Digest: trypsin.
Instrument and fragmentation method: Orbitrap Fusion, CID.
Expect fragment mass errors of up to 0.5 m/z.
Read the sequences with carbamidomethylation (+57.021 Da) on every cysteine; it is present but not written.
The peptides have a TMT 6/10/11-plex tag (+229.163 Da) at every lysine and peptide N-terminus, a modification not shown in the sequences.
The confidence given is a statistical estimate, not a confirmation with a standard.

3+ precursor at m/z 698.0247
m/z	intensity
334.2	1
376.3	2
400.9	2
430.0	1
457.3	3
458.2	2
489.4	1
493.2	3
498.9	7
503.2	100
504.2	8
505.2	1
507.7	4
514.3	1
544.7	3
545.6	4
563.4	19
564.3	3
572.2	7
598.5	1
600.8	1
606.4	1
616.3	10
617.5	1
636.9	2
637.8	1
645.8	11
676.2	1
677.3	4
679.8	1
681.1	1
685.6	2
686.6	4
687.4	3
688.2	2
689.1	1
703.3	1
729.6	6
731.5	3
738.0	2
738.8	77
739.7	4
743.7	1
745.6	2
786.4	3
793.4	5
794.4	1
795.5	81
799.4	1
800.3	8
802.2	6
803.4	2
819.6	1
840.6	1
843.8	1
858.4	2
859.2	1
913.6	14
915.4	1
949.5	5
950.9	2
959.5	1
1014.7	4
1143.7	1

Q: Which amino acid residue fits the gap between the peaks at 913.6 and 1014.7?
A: Observed 101.1, residue mass 101.0, matched to threonine (T).

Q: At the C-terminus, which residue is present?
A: R, that is, arginine.

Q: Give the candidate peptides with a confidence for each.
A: AEVEAALTEFDALPACR
Confidence in the match: 0.99
Alternative assignments: none found

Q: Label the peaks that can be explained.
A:
498.9,b8-18^2
503.2,y4
504.2,y4 13C
563.4,b9-18^2
616.3,y5
636.9,b10-18^2
645.8,b10^2
738.8,b12^2
795.5,b13^2
800.3,b6
802.2,y7
803.4,y7 13C
913.6,b7
949.5,y8
1014.7,b8

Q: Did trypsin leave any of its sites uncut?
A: None were missed.

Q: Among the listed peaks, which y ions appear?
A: y4, y5, y7 and y8.

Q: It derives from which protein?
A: Phosphoenolpyruvate synthase (PAPYR_4885, A0ABQ8UKY7), residues 1088 to 1104; number of other genes with the same peptide: 1.